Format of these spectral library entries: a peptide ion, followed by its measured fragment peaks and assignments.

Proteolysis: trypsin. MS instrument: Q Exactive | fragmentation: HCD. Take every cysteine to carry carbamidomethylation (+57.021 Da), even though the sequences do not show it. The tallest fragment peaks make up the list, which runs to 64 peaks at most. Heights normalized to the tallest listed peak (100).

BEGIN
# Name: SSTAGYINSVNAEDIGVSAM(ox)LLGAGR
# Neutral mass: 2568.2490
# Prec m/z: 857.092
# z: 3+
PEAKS
> 186.087|11 [int NA]
> 199.181|9
> 201.123|37 [int DI-CO]
> 212.103|11
> 228.134|9 [int IN]
> 229.118|9 [int DI]
> 232.141|29 [y2]
> 240.098|13
> 243.134|10
> 258.108|23 [b3-H2O]
> 259.075|10
> 260.197|15
> 276.102|32
> 283.143|33 [int NSV-H2O]
> 297.155|9
> 301.150|9 [int NSV]
> 303.178|24 [y3]
> 306.112|10 [int SAM(ox)]
> 311.138|10
> 314.208|10
> 316.114|11 [int AED]
> 329.146|15 [b4-H2O]
> 347.138|52
> 360.199|100 [y4]
> 386.167|12 [b5-H2O]
> 430.157|17 [int NAED]
> 470.334|20
> 473.284|48 [y5]
> 531.220|17
> 549.231|16 [b6-H2O]
> 567.242|17 [b6]
> 586.368|33 [y6]
> 669.405|19 [y7-CH4SO]
> 680.325|12 [b7]
> 730.298|8
> 733.403|25 [y7]
> 740.441|24 [y8-CH4SO]
> 804.440|26 [y8]
> 827.473|63 [y9-CH4SO]
> 830.436|12
> 843.382|12
> 844.515|8
> 891.472|70 [y9]
> 926.542|14 [y10-CH4SO]
> 928.523|14
> 957.603|9
> 977.507|15
> 980.550|10
> 983.564|58 [y11-CH4SO]
> 990.541|18 [y10]
> 999.557|25
> 1047.562|68 [y11]
> 1051.588|12
> 1098.633|9
> 1160.650|9 [y12]
> 1191.679|16
> 1200.722|9
> 1211.678|8 [y13-CH4SO]
> 1255.679|21
> 1275.674|11 [y13]
> 1304.763|9
> 1361.707|9
> 1368.764|11
> 1409.615|15 [b14]
END
ID confidence: 99%

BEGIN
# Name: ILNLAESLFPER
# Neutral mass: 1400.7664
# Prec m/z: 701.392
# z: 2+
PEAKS
> 102.055|7 [imm(E)]
> 105.387|5
> 120.081|22 [imm(F)]
> 129.102|44
> 130.086|9
> 136.076|13
> 143.118|5
> 147.113|14
> 155.118|3
> 157.133|5 [int LA-CO]
> 159.092|15
> 175.119|34 [y1]
> 183.113|13 [int SL-H2O]
> 183.149|4
> 185.128|7 [int LA]
> 187.144|5
> 199.180|91 [a2]
> 200.139|45 [int LN-CO]
> 201.087|4 [int AE]
> 201.123|5 [int SL]
> 211.107|5
> 215.139|7
> 227.103|6 [int PE]
> 227.175|62 [b2]
> 228.134|49 [int LN]
> 243.134|4
> 296.197|7
> 299.171|17 [int NLA]
> 333.192|16
> 341.183|3
> 341.218|81 [b3]
> 367.233|9
> 384.187|21 [y3-NH3]
> 395.228|7
> 401.214|48 [y3]
> 412.255|11 [int LNLA]
> 426.307|7 [a4]
> 428.214|5 [int NLAE]
> 446.276|4
> 450.235|5
> 454.302|6 [b4]
> 468.245|10
> 480.318|4
> 531.255|4 [y4-NH3]
> 539.318|4
> 548.282|33 [y4]
> 567.314|4
> 575.319|4
> 661.366|15 [y5]
> 690.347|4
> 748.398|50 [y6]
> 837.413|10
> 859.430|7 [y7-H2O]
> 877.441|67 [y7]
> 930.466|3 [y8-H2O]
> 936.481|9
> 948.478|100 [y8]
> 958.456|4
> 1061.562|29 [y9]
> 1065.522|6
> 1158.580|7 [y10-NH3]
> 1175.605|59 [y10]
> 1288.689|6 [y11]
> 1299.661|4
END
ID confidence: 99%

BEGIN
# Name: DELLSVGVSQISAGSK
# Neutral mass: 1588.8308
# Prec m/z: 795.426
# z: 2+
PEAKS
> 120.081|4
> 129.102|12 [y1-H2O]
> 130.086|4 [y1-NH3]
> 136.075|31
> 147.113|7 [y1]
> 175.119|4
> 199.071|4
> 199.180|6 [int LL-CO]
> 201.123|25 [int LS]
> 215.139|7 [int EL-CO]
> 216.097|6 [int SQ]
> 217.081|19 [a2]
> 218.149|8
> 227.175|6 [int LL]
> 229.118|24
> 231.097|4
> 234.144|4 [y2]
> 237.123|4
> 243.133|18 [int EL]
> 245.076|100 [b2]
> 247.107|4
> 251.102|6
> 265.118|5
> 279.097|18
> 291.165|7 [y3]
> 296.196|6
> 330.165|8 [a3]
> 340.150|4 [b3-H2O]
> 351.202|4
> 358.160|67 [b3]
> 362.202|11 [y4]
> 392.181|8
> 413.166|14
> 427.182|8
> 449.235|30 [y5]
> 471.245|8 [b4]
> 514.266|5
> 521.223|6
> 526.251|6
> 540.266|7 [b5-H2O]
> 558.278|4 [b5]
> 562.318|11 [y6]
> 636.309|30
> 690.378|5 [y7]
> 705.340|6
> 719.345|6
> 777.408|28 [y8]
> 783.343|7
> 818.423|5
> 876.476|10 [y9]
> 905.424|17
> 931.508|6
> 933.498|61 [y10]
> 943.448|5
> 969.421|11
> 1004.489|7
> 1032.566|19 [y11]
> 1044.591|4
> 1068.487|4
> 1069.493|6
> 1119.599|40 [y12]
> 1133.534|5
> 1134.541|6
> 1232.682|9 [y13]
END
ID confidence: 99%

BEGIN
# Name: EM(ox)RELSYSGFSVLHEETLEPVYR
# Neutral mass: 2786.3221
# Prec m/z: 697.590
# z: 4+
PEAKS
> 197.128|5 [int PV]
> 205.097|7 [int GF]
> 215.139|5 [int TL]
> 223.108|21 [int SY-CO]
> 233.165|4
> 235.108|5 [int FS]
> 239.114|4 [int HE-CO]
> 251.103|8 [int SY]
> 251.150|10 [int LH]
> 260.197|5
> 267.108|7 [int HE]
> 267.655|18 [y4²⁺]
> 272.613|4 [b4-H2O²⁺]
> 274.119|5 [int SGF-H2O]
> 292.129|9 [int SGF]
> 321.156|8 [y2-NH3]
> 324.163|5
> 338.182|15 [y2]
> 361.151|6
> 372.671|9 [b6-H2O²⁺]
> 437.251|14 [y3]
> 440.205|4
> 449.211|8
> 460.220|5
> 517.277|7 [y4-NH3]
> 534.304|100 [y4]
> 544.219|13 [b4-H2O]
> 562.229|7 [b4]
> 636.815|27 [y10²⁺]
> 647.318|5 [a5]
> 657.302|9 [b5-H2O]
> 663.347|22 [y5]
> 675.313|11 [b5]
> 680.336|8
> 693.358|8 [y11²⁺]
> 726.323|7
> 744.334|27 [b6-H2O]
> 762.344|28 [b6]
> 776.431|10 [y6]
> 786.407|16 [y13²⁺]
> 833.414|5
> 859.941|8 [y14²⁺]
> 861.404|5
> 862.411|5
> 877.479|15 [y7]
> 888.454|19 [y15²⁺]
> 888.953|24 [y15²⁺ isotope]
> 897.412|5 [a7]
> 907.396|4 [b7-H2O]
> 922.962|5 [y16-H2O²⁺]
> 925.408|14 [b7]
> 931.968|18 [y16²⁺]
> 932.469|30 [y16²⁺ isotope]
> 954.494|4
> 956.438|6
> 997.451|7 [b17-H2O²⁺]
> 1005.461|4 [b9-CH4SO]
> 1006.530|19 [y8]
> 1006.959|5
> 1014.001|5
> 1069.463|10 [b9]
> 1135.564|38 [y9]
> 1272.623|32 [y10]
> 1385.709|14 [y11]
END
ID confidence: 99%

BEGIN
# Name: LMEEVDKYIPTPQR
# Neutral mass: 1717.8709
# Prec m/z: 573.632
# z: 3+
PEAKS
> 124.112|4
> 129.102|9
> 136.075|11 [imm(Y)]
> 169.133|41
> 171.112|6 [int PT-CO]
> 175.090|2
> 175.119|11 [y1]
> 183.112|2
> 197.128|3
> 199.107|5 [int PT]
> 215.102|2 [int VD]
> 215.138|8
> 217.136|30 [a2]
> 226.118|9 [int PQ]
> 231.097|3 [int EE-CO]
> 233.095|2 [int ME-CO]
> 241.081|3 [int EE-H2O]
> 243.133|5
> 244.128|8 [int DK]
> 245.131|11 [b2]
> 259.092|8 [int EE]
> 261.090|4 [int ME]
> 288.202|7
> 299.668|6 [y5²⁺]
> 340.150|2 [int EEV-H2O]
> 340.198|2
> 358.160|3 [int EEV]
> 374.173|2 [b3]
> 383.203|10 [y3-NH3]
> 390.132|5 [int MEE]
> 400.229|24 [y3]
> 407.191|2 [int DKY]
> 489.201|2 [int MEEV]
> 490.741|5
> 501.277|7 [y4]
> 503.217|4 [b4]
> 511.261|2
> 554.303|6
> 580.319|13 [y5-H2O]
> 581.313|3
> 598.330|100 [y5]
> 602.286|2 [b5]
> 605.289|6
> 704.357|5
> 711.413|14 [y6]
> 717.310|3 [b6]
> 728.875|3 [y12-H2O²⁺]
> 736.353|2
> 737.879|6 [y12²⁺]
> 746.333|5
> 764.345|5
> 791.389|10
> 803.400|2 [y13²⁺]
> 803.898|3 [y13²⁺ isotope]
> 845.405|4 [b7]
> 874.475|15 [y7]
> 877.441|3
> 895.387|3
> 904.472|4
> 980.472|3 [a8]
> 990.457|5 [b8-H2O]
> 1002.570|3 [y8]
> 1008.468|17 [b8]
> 1117.597|5 [y9]
END
ID confidence: 99%

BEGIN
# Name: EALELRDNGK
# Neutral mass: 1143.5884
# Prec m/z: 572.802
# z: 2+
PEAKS
> 84.045|12 [imm(E-H2O)]
> 84.081|43 [imm(K-NH3)]
> 86.097|100 [imm(L/I)]
> 101.108|4 [imm(K)]
> 102.055|30 [a1]
> 110.072|4
> 112.087|4 [imm(R-NH3)]
> 129.102|30 [y1-H2O]
> 130.086|16 [y1-NH3]
> 136.076|14
> 147.113|24 [y1]
> 155.081|19
> 157.133|11 [int AL-CO]
> 158.092|3
> 173.092|51 [a2]
> 175.119|23
> 183.076|23 [b2-H2O]
> 185.128|6 [int AL]
> 186.124|5 [y2-H2O]
> 201.087|62 [b2]
> 204.134|22 [y2]
> 215.139|6 [int LE-CO]
> 227.113|13
> 243.134|15 [int LE]
> 268.165|7
> 296.160|13 [b3-H2O]
> 301.150|6 [y3-NH3]
> 314.170|9 [b3]
> 318.177|23 [y3]
> 351.698|7 [y6²⁺]
> 416.220|7 [y7²⁺]
> 417.245|16
> 433.204|4 [y4]
> 464.249|3 [y8-NH3²⁺]
> 472.762|27 [y8²⁺]
> 508.280|18 [y9²⁺]
> 554.792|4
> 555.285|11
> 563.796|41 [p-H2O²⁺]
> 589.305|10 [y5]
> 603.308|4
> 633.332|10
> 661.313|4
> 685.365|9 [y6-NH3]
> 702.388|30 [y6]
> 703.335|3
> 730.335|19
> 790.357|6
> 796.397|4
> 809.414|7 [b7-H2O]
> 813.422|8 [y7-H2O]
> 814.405|11 [y7-NH3]
> 827.425|10 [b7]
> 831.431|36 [y7]
> 843.421|4
> 903.440|11
> 923.456|4 [b8-H2O]
> 927.493|6 [y8-NH3]
> 941.471|4 [b8]
> 944.518|27 [y8]
> 972.460|6
> 980.480|5 [b9-H2O]
> 998.490|9 [b9]
> 1016.482|4
END
ID confidence: 99%